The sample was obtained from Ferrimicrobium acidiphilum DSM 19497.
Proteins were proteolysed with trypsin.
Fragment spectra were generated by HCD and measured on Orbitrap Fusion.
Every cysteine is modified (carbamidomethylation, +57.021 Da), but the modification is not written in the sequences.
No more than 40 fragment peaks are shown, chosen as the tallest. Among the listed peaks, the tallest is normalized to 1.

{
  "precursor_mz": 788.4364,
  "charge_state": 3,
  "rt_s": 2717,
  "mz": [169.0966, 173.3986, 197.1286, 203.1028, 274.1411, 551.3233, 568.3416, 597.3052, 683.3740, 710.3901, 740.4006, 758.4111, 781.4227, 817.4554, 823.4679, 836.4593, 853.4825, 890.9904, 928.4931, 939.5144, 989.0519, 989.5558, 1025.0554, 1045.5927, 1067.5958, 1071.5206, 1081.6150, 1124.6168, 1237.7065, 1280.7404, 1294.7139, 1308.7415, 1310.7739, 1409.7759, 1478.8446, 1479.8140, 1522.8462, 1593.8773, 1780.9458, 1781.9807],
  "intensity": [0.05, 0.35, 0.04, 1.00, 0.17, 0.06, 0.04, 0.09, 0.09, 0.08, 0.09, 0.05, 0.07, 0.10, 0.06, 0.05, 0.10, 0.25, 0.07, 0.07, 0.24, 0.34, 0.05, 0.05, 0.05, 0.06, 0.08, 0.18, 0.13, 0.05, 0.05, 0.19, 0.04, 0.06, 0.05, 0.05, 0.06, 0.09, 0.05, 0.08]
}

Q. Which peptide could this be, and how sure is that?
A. LGALNVDGLPSTRPIEFPVIAPS 99%

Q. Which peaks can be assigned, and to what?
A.
| m/z | ion |
|---|---|
| 169.0966 | internal AP |
| 197.1286 | internal PV |
| 203.1028 | y2 |
| 274.1411 | y3 |
| 551.3233 | b6-17 |
| 568.3416 | b6 |
| 683.3740 | b7 |
| 740.4006 | b8 |
| 817.4554 | b16^2+ |
| 836.4593 | b9-17 |
| 853.4825 | b9 |
| 890.9904 | b17^2+ |
| 939.5144 | b18^2+ |
| 989.0519 | b19^2+ |
| 989.5558 | b19^2+ iso1 |
| 1045.5927 | b20^2+ |
| 1294.7139 | b13 |
| 1308.7415 | y12-18 |
| 1780.9458 | b17 |

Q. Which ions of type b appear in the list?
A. b6, b7, b8, b9, b13, b16, b17, b18, b19 and b20.